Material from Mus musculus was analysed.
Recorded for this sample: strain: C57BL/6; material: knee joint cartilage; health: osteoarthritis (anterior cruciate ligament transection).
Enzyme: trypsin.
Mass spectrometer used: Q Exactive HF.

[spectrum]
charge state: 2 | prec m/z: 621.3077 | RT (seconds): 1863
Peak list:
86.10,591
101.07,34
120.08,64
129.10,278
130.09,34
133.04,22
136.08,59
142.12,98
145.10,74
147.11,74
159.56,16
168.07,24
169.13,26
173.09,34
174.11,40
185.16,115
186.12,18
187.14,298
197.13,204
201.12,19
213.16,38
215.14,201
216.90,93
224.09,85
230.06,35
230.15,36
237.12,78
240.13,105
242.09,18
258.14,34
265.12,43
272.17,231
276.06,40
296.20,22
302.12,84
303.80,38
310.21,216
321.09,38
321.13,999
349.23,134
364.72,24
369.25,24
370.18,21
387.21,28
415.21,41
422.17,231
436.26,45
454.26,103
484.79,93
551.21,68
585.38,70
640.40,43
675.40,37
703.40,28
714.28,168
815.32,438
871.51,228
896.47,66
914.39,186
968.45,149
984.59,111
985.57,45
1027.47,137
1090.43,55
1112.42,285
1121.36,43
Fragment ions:
y1 +K	147.11
y3 +C(+57.02)D	422.17
y4 +E	551.21
y5 +Y	714.28
y6 +T	815.32
y7 +V	914.39
y8 +L	1027.47
b2 +IT	215.14
y1-H2O	129.10
y1-NH3	130.09
b2-H2O	197.13
b3-H2O	310.21
a2	187.14
immonium L/I	86.10
immonium C(cam)	133.04
immonium Y	136.08
Top candidate: ITLVTYEC(+57.02)DK, 0.99
Mods: carbamidomethylation on C8; Molecular formula: C54H88N12O19S; Precursor mass error: -0.1 ppm; Intensity explained: 43%; Precursor neutral mass: 1240.601 Da; Residues the ladder does not order: I1-T2, C8-D9